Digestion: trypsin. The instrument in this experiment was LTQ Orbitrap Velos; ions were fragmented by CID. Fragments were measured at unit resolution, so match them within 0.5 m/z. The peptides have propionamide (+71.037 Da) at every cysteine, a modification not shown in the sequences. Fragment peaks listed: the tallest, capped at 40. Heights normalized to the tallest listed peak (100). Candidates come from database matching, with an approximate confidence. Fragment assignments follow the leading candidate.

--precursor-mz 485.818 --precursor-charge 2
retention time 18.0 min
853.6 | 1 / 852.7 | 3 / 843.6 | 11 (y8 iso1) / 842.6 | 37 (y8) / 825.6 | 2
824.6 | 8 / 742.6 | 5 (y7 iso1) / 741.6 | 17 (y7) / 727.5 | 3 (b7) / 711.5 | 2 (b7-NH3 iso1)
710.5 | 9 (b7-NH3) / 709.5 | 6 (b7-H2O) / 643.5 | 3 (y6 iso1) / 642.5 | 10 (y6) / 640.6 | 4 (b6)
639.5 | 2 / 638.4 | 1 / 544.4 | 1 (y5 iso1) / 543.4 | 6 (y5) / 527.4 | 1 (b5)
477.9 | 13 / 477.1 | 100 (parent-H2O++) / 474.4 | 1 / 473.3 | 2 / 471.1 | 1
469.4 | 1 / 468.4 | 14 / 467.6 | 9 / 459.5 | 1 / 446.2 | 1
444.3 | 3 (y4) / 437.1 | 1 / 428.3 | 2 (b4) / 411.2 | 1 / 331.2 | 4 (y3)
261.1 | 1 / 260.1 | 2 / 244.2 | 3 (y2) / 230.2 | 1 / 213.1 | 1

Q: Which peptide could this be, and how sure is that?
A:
- KTVVVLSPK (prob. 0.99)

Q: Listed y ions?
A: y2, y3, y4, y5, y6, y7 and y8.

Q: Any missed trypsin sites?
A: 1 skipped, after K1.

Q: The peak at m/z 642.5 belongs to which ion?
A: The annotation at m/z 642.5 is y6, which stands for the last 6 residues (VVLSPK), charge 1+.

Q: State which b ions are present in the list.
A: b4, b5, b6 and b7.